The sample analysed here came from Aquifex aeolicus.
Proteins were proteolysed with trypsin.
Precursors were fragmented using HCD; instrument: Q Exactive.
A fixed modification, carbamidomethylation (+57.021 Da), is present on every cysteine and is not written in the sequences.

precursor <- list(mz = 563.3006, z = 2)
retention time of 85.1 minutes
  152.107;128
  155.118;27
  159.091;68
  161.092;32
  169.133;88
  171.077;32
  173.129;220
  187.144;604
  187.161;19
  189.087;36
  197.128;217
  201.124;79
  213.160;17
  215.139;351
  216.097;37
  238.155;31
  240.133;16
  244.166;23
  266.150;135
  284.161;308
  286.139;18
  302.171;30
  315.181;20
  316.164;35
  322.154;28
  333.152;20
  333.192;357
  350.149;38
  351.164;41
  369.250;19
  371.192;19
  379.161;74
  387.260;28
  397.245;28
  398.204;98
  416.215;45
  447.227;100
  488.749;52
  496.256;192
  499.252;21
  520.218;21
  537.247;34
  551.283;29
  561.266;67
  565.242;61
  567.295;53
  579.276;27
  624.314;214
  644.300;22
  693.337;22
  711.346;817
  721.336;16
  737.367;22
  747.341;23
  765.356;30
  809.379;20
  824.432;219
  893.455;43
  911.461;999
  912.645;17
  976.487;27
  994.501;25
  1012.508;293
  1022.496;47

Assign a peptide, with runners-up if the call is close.
1. LTSISGAYWK, near certain, 99%

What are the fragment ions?
159.091 -> immonium W, 161.092 -> int TS-CO, 171.077 -> int TS-H2O, 173.129 -> int SI-CO, 187.144 -> a2, 189.087 -> int TS, 197.128 -> b2-H2O, 201.124 -> int SI, 215.139 -> b2, 216.097 -> int SGA, 284.161 -> b3-H2O, 302.171 -> b3, 315.181 -> y2-H2O, 316.164 -> y2-NH3, 322.154 -> int YW-CO, 333.192 -> y2, 350.149 -> int YW, 379.161 -> int SGAY, 397.245 -> b4-H2O, 447.227 -> y8-H2O++, 496.256 -> y3, 567.295 -> y4, 624.314 -> y5, 693.337 -> y6-H2O, 711.346 -> y6, 824.432 -> y7, 893.455 -> y8-H2O, 911.461 -> y8, 994.501 -> y9-H2O, 1012.508 -> y9